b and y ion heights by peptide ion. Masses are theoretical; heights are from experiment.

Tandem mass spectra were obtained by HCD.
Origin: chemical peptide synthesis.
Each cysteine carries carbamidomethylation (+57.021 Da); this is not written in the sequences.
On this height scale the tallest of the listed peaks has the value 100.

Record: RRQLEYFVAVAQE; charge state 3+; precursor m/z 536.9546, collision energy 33
mz 148.060 intens 16 y1
mz 276.119 intens 4 y2
mz 342.201 intens 2 b5^2+
mz 347.156 intens 1 y3
mz 423.733 intens 3 b6^2+
mz 497.267 intens 13 b7^2+
mz 546.801 intens 31 b8^2+
mz 582.320 intens 100 b9^2+
mz 631.854 intens 55 b10^2+
mz 667.372 intens 28 b11^2+
mz 731.402 intens 9 b12^2+
mz 1163.632 intens 3 b9

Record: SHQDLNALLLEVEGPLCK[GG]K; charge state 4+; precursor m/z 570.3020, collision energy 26
mz 147.113 intens 16 y1
mz 348.159 intens 10 b6^2+
mz 353.157 intens 8 b3
mz 380.213 intens 13 y5^2+
mz 383.678 intens 25 b7^2+
mz 389.251 intens 10 y2
mz 408.723 intens 8 y6^2+
mz 440.220 intens 16 b8^2+
mz 467.259 intens 17 y11^3+
mz 468.184 intens 14 b4
mz 473.245 intens 15 y7^2+
mz 496.762 intens 10 b9^2+
mz 522.779 intens 39 y8^2+
mz 549.281 intens 16 y3
mz 581.268 intens 14 b5
mz 587.300 intens 26 y9^2+
mz 643.842 intens 59 y10^2+
mz 695.311 intens 37 b6
mz 700.384 intens 85 y11^2+
mz 756.926 intens 17 y12^2+
mz 759.418 intens 22 y5
mz 766.348 intens 100 b7
mz 792.445 intens 11 y13^2+
mz 816.440 intens 53 y6
mz 879.432 intens 37 b8
mz 945.482 intens 37 y7
mz 992.516 intens 13 b9
mz 1044.551 intens 23 y8
mz 1173.593 intens 18 y9

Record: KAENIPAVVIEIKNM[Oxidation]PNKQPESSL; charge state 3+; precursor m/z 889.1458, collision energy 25
mz 200.139 intens 14 b2
mz 219.134 intens 6 y2
mz 306.166 intens 6 y3
mz 329.182 intens 11 b3
mz 443.225 intens 5 b4
mz 461.771 intens 12 b9^2+
mz 518.313 intens 9 b10^2+
mz 532.261 intens 100 y5
mz 556.309 intens 58 b5
mz 582.835 intens 9 b11^2+
mz 660.320 intens 11 y6
mz 724.399 intens 9 b7
mz 751.388 intens 14 y13^2+
mz 760.446 intens 8 b14^2+
mz 788.415 intens 11 y7
mz 823.467 intens 24 b8
mz 833.963 intens 23 b15^2+
mz 872.451 intens 12 y15^2+
mz 922.536 intens 24 b9
mz 999.511 intens 26 y9
mz 1003.559 intens 18 b18^2+
mz 1035.620 intens 15 b10
mz 1055.564 intens 64 y19^2+
mz 1067.588 intens 52 b19^2+
mz 1164.662 intens 8 b11
mz 1169.128 intens 6 y21^2+
mz 1233.649 intens 12 y22^2+
mz 1260.589 intens 6 y11
mz 1269.168 intens 9 y23^2+
mz 1277.746 intens 8 b12
mz 1388.684 intens 8 y12

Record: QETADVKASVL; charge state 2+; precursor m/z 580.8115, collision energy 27
mz 132.102 intens 89 y1
mz 231.170 intens 34 y2
mz 258.108 intens 74 b2
mz 318.202 intens 5 y3
mz 359.156 intens 13 b3
mz 389.239 intens 5 y4
mz 401.737 intens 2 y8^2+
mz 422.214 intens 4 b8^2+
mz 430.193 intens 3 b4
mz 452.261 intens 11 y9^2+
mz 465.730 intens 7 b9^2+
mz 515.264 intens 27 b10^2+
mz 517.334 intens 54 y5
mz 545.220 intens 7 b5
mz 616.403 intens 57 y6
mz 644.289 intens 16 b6
mz 731.430 intens 77 y7
mz 802.467 intens 51 y8
mz 843.421 intens 5 b8
mz 903.515 intens 100 y9
mz 930.453 intens 12 b9
mz 1029.521 intens 9 b10
mz 1032.557 intens 11 y10

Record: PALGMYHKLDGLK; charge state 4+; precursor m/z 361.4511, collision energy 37
mz 147.113 intens 100 y1
mz 159.113 intens 1 y3^2+
mz 169.097 intens 73 b2
mz 260.197 intens 18 y2
mz 282.181 intens 26 b3
mz 317.218 intens 62 y3
mz 339.203 intens 63 b4
mz 395.202 intens 2 b11^3+
mz 405.745 intens 32 y7^2+
mz 432.245 intens 32 y4
mz 470.243 intens 5 b5
mz 487.277 intens 8 y8^2+
mz 545.329 intens 44 y5
mz 581.308 intens 6 y10^2+
mz 673.424 intens 45 y6
mz 810.483 intens 18 y7
mz 973.547 intens 5 y8

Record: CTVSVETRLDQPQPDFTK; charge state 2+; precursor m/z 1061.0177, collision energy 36
mz 147.113 intens 13 y1
mz 248.160 intens 23 y2
mz 262.086 intens 26 b2
mz 361.154 intens 13 b3
mz 395.229 intens 40 y3
mz 448.186 intens 4 b4
mz 510.256 intens 5 y4
mz 607.309 intens 100 y5
mz 832.420 intens 21 y7
mz 933.446 intens 7 b8
mz 1161.557 intens 83 b10
mz 1289.615 intens 47 b11
mz 1514.727 intens 41 b13
mz 1726.807 intens 6 b15

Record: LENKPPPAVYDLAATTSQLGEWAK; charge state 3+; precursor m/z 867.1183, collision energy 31
mz 147.113 intens 38 y1
mz 218.150 intens 45 y2
mz 340.192 intens 8 b6^2+
mz 357.177 intens 37 b3
mz 404.229 intens 76 y3
mz 424.237 intens 12 b8^2+
mz 473.771 intens 34 b9^2+
mz 485.272 intens 28 b4
mz 533.272 intens 26 y4
mz 555.303 intens 9 b10^2+
mz 582.325 intens 18 b5
mz 590.293 intens 100 y5
mz 596.304 intens 13 y11^2+
mz 612.817 intens 89 b11^2+
mz 669.359 intens 22 b12^2+
mz 679.377 intens 12 b6
mz 703.377 intens 66 y6
mz 704.877 intens 12 b13^2+
mz 790.920 intens 8 b15^2+
mz 831.436 intens 29 y7
mz 847.467 intens 40 b8
mz 918.468 intens 80 y8
mz 946.536 intens 59 b9
mz 1009.515 intens 11 y19^2+
mz 1019.516 intens 75 y9
mz 1109.599 intens 8 b10
mz 1120.563 intens 97 y10
mz 1191.600 intens 86 y11
mz 1224.626 intens 57 b11
mz 1262.638 intens 46 y12
mz 1337.710 intens 14 b12
mz 1479.784 intens 9 b14

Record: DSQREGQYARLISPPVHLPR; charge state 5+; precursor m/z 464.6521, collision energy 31
mz 175.119 intens 14 y1
mz 203.066 intens 14 b2
mz 244.117 intens 1 b4^2+
mz 261.661 intens 72 y4^2+
mz 272.172 intens 39 y2
mz 272.501 intens 2 y7^3+
mz 308.638 intens 1 b5^2+
mz 311.195 intens 1 y5^2+
mz 337.149 intens 2 b6^2+
mz 359.722 intens 11 y6^2+
mz 385.256 intens 51 y3
mz 408.248 intens 49 y7^2+
mz 451.764 intens 9 y8^2+
mz 452.614 intens 21 y12^3+
mz 487.226 intens 4 b4
mz 506.968 intens 39 y13^3+
mz 508.306 intens 2 y9^2+
mz 522.315 intens 100 y4
mz 549.654 intens 3 y14^3+
mz 564.848 intens 1 y10^2+
mz 568.662 intens 4 y15^3+
mz 616.269 intens 2 b5
mz 621.383 intens 21 y5
mz 673.290 intens 5 b6
mz 709.363 intens 2 b12^2+
mz 718.436 intens 30 y6
mz 752.879 intens 3 b13^2+
mz 759.949 intens 2 y13^2+
mz 801.349 intens 2 b7
mz 815.489 intens 5 y7
mz 902.521 intens 2 y8